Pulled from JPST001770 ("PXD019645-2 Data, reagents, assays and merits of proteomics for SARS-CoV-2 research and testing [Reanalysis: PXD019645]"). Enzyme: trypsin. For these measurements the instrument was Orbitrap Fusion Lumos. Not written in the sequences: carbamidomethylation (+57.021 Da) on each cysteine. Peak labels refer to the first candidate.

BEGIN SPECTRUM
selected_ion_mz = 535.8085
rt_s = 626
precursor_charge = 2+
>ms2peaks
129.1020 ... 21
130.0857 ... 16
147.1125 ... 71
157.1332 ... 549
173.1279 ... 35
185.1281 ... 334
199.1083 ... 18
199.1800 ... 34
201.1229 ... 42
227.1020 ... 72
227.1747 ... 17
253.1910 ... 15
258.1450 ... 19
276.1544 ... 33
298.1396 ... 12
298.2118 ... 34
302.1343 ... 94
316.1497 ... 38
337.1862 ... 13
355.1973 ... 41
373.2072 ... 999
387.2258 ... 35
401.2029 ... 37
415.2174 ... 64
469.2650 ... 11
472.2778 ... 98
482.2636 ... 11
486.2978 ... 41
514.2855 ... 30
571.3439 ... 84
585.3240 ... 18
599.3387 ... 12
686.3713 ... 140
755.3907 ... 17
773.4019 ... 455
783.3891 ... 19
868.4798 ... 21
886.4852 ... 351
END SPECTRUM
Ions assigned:
147.11	y1 +K
276.15	y2 +E
373.21	y3 +P
472.28	y4 +V
571.34	y5 +V
686.37	y6 +D
773.40	y7 +S
886.49	y8 +L
185.13	b2 +AL
298.21	b3 +L
599.34	b6 +SDV
129.10	y1-18
130.09	y1-17
258.15	y2-18
355.20	y3-18
755.39	y7-18
868.48	y8-18
482.26	b5-18
157.13	a2
173.13	int LS-28
199.11	int PE-28
199.18	int LL-28
201.12	int LS
227.10	int PE
227.17	int LL
298.14	int LSD-18
302.13	int SDV
316.15	int LSD
401.20	int SDVV
415.22	int LSDV
ID: ALLSDVVPEK
Match confidence: 99%
Modifications: none
Molecular formula: C48H83N11O16
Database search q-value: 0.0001
Measured neutral mass: 1069.602 Da